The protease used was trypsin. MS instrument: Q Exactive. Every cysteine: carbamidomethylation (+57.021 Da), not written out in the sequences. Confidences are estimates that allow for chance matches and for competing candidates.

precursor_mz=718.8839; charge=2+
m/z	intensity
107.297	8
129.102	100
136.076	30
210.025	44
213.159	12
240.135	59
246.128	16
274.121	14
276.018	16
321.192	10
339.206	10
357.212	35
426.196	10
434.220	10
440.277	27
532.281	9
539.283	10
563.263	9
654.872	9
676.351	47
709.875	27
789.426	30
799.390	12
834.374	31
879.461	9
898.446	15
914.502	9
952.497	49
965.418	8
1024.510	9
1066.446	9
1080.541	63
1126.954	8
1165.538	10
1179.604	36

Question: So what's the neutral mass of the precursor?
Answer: Subtract 1.00728 from the m/z and multiply the result by 2: 1435.753 Da.

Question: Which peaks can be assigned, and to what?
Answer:
434.220 → y3 +QMR
563.263 → y4 +E
676.351 → y5 +L
789.426 → y6 +L
952.497 → y7 +Y
1080.541 → y8 +Q
1179.604 → y9 +V
357.212 → b3 +EKV
240.135 → b2-H2O
339.206 → b3-H2O
709.875 → p-H2O(2+)
136.076 → immonium Y

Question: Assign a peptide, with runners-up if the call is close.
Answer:
1) EKVQYLLEQMR, probability 99%

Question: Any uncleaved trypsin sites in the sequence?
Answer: Yes, 1; the enzyme did not cut after K2.

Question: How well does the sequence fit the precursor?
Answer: Theoretical m/z = 718.8819, thus error = +2.7 ppm.

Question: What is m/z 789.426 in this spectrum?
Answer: m/z: 789.426 | Ion: y6 | Description: the last 6 residues (LLEQMR), charge 1+

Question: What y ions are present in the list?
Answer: y3, y4, y5, y6, y7, y8 and y9.